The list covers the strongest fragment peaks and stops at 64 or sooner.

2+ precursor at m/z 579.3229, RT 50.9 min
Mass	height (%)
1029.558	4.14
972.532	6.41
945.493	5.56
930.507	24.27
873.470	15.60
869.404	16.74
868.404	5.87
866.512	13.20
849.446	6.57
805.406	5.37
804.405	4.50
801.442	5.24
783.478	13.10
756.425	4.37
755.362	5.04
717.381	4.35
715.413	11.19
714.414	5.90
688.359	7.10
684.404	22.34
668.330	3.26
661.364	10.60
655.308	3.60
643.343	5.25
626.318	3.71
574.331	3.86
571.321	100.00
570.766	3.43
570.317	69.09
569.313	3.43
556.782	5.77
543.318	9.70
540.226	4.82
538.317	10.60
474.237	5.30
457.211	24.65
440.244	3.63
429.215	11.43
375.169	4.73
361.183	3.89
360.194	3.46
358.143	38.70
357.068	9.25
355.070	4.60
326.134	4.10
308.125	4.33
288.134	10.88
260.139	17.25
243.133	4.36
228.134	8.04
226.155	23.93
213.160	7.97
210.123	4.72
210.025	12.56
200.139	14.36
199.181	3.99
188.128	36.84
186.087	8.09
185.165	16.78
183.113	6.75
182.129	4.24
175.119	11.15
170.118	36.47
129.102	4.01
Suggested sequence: QVM[+15.9949]VIPIADR 99%
Modifications: oxidation on M3
Theoretical neutral mass: 1156.6274 Da
Share of listed intensity explained: 50%
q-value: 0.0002
Taxon: Dehalococcoides mccartyi
Measured neutral mass: 1156.631 Da
Residues the ladder does not order: Q1-V2, P6-I7, A8-D9
Assignments: 175.119 is y1, 185.165 is internal-VI-CO, 200.139 is a2, 210.123 is b2-H2O, 213.160 is internal-VI, 228.134 is b2, 358.143 is b3-NH3, 360.194 is internal-M[+15.9949]VI, 361.183 is y3, 375.169 is b3, 457.211 is b4-NH3, 474.237 is b4, 569.313 is b5-H2O, 570.317 is precursor-H2O(2+), 571.321 is y5, 684.404 is y6, 783.478 is y7, 866.512 is y8-CH4SO, 930.507 is y8

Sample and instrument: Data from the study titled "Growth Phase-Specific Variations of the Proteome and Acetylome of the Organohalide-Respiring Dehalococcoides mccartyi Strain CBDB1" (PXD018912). The sample comes from Dehalococcoides mccartyi CBDB1. Protease for the digest: trypsin.